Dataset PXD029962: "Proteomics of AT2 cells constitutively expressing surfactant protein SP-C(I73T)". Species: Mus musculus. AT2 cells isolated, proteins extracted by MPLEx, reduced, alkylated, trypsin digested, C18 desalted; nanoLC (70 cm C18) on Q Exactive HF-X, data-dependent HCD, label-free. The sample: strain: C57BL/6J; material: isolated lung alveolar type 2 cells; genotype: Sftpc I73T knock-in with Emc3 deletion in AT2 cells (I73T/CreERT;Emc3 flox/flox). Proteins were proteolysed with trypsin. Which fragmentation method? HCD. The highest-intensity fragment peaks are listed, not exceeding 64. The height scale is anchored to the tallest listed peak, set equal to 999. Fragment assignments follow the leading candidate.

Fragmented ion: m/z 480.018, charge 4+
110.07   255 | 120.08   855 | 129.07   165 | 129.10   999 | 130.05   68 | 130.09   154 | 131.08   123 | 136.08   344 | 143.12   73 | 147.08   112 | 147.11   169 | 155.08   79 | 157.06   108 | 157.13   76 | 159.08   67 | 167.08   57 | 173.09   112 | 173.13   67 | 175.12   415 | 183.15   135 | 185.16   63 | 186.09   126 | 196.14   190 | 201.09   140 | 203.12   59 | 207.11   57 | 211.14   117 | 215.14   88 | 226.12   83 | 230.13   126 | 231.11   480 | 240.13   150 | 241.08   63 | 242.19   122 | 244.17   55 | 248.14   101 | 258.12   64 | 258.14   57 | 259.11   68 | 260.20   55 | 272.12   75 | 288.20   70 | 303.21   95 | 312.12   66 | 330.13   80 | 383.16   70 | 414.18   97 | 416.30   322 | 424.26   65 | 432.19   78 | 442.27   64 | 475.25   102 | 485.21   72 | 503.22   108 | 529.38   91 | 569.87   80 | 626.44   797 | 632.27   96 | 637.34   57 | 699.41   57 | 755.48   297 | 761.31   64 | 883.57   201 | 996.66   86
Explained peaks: 175.12 is y1 +R, 303.21 is y2 +K, 416.30 is y3 +I, 529.38 is y4 +I, 626.44 is y5 +P, 755.48 is y6 +E, 883.57 is y7 +K, 996.66 is y8 +L, 569.87 is y10^2 +AA, 258.12 is b2-18, 259.11 is b2-17, 432.19 is b4-18, 503.22 is b5-18, 632.27 is b6-18, 761.31 is b7-18, 248.14 is a2, 272.12 is int. EAA, 312.12 is int. AEE-18, 330.13 is int. AEE, 442.27 is int. ALKE, 120.08 is imm(F)
Candidates, best first:
#1 QFSSAEEAALKEPIIKR	very strong, 99%
Chemical formula: C85H141N23O27
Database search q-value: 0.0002
Source protein: Methylcrotonoyl-CoA carboxylase beta chain, mitochondrial (Mccc2, Q3ULD5)
Taxon: Mus musculus
Neutral mass: 1916.043 Da
Order taken from the database: Q1-E7